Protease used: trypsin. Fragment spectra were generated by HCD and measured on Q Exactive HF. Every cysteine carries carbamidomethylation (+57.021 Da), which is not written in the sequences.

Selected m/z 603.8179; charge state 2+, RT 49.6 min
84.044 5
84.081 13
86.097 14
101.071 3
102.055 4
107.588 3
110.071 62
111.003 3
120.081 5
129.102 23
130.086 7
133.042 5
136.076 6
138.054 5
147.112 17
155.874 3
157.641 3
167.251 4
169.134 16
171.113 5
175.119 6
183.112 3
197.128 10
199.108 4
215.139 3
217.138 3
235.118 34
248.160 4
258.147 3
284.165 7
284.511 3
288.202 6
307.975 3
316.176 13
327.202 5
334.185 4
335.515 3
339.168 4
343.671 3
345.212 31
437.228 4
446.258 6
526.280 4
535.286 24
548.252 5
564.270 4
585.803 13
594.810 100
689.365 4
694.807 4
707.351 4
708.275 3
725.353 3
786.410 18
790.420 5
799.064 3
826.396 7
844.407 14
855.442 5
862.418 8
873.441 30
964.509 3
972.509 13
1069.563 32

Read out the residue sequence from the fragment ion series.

At charge 2+, a precursor m/z of 603.8179 gives a neutral mass of 1205.621 Da.

y series, read from the C-terminus, starting from water plus a proton (19.018):
y1 147.112: +128.094 = K
y2 248.160: +101.048 = T
y3 345.212: +97.052 = P
y4 446.258: +101.046 = T
y6 689.365: +243.107 = tentatively D + K, or G + W, order unknown
y7 786.410: +97.045 = P
y8 873.441: +87.031 = S
y9 972.509: +99.068 = V
y10 1069.563: +97.054 = P
MH+ minus the last y ion: 137.07 = H

b ladder (N-terminus first), start = proton (1.007):
b2 235.118: +234.111 = tentatively A + Y, or F + S, or H + P, order unknown
b3 334.185: +99.067 = V
b ion 862.418: +528.233 = residues left unassigned
Between the last b ion and the whole peptide (MH+ - H2O): 326.20 = residues left unassigned

Partial sequence: HPVSP{243.107}TPTK.

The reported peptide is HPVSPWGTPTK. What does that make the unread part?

WG accounts for the 243.107 gap (calc. 243.101).
The whole peptide comes to 1205.619 Da, against 1205.621 measured.

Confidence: very strong, 99%
Fragment annotation: 147.112 (y1), 248.160 (y2), 345.212 (y3), 446.258 (y4), 689.365 (y6), 786.410 (y7), 873.441 (y8), 437.228 (y8++), 972.509 (y9), 1069.563 (y10), 535.286 (y10++), 235.118 (b2), 334.185 (b3), 862.418 (b8), 129.102 (y1-H2O), 130.086 (y1-NH3), 327.202 (y3-H2O), 526.280 (y10-H2O++), 316.176 (b3-H2O), 343.671 (b6-H2O++), 844.407 (b8-H2O), 594.810 (p-H2O++), 169.134 (internal PV-CO), 171.113 (internal TP-CO), 197.128 (internal PV), 199.108 (internal TP), 84.081 (imm K-NH3), 110.071 (imm H)